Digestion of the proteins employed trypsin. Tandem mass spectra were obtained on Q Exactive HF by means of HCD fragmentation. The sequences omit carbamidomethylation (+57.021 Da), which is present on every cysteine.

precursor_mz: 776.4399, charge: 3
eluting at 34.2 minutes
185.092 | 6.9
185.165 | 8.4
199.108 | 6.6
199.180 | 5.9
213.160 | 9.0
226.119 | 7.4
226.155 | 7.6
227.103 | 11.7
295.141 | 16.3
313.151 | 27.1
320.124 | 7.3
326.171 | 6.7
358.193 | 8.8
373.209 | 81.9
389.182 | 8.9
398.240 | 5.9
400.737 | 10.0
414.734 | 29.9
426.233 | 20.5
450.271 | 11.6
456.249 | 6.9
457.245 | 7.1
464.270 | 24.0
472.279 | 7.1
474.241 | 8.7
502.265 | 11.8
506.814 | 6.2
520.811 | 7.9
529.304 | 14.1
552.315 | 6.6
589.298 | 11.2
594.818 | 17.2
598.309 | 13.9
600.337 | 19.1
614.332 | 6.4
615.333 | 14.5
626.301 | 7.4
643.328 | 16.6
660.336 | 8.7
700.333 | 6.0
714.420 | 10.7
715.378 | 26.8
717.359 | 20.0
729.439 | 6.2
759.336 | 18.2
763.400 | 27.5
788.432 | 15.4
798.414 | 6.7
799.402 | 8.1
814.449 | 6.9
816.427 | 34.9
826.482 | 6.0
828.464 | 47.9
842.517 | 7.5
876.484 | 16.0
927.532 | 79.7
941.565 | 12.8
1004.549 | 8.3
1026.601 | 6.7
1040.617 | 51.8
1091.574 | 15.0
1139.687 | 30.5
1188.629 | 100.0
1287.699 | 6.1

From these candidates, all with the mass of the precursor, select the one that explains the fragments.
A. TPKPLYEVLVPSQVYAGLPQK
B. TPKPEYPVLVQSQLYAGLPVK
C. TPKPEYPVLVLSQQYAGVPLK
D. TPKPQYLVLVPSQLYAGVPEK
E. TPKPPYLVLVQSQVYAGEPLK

Answer: D (TPKPQYLVLVPSQLYAGVPEK).

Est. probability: 0.99
Identified fragments:
ion	m/z
y_11	1188.63
y_3	373.21
b_8	927.53
b_9	1040.62
b_7	828.46
b_10	1139.69
b_7++	414.73
y_7	763.40
int. PSQ	313.15
b_6	715.38
b_8++	464.27
int. PSQL	426.23
y_6	600.34
y_11++	594.82
int. PSQ-H2O	295.14
y_8	876.48
y_10	1091.57
y_5	529.30
int. PQYL	502.27
int. PE	227.10
int. PSQLY	589.30
int. PQYLVL	714.42
int. LV	213.16
int. PQY	389.18
b_6++	358.19
int. PSQLYA	660.34
int. LV-CO	185.17
y_9	1004.55
b_9++	520.81
int. PK	226.16
int. PQ	226.12
y_4	472.28
int. PS	185.09
int. VPE	326.17
b_5	552.32
b_2	199.11
int. PKPQY	614.33
y_12	1287.70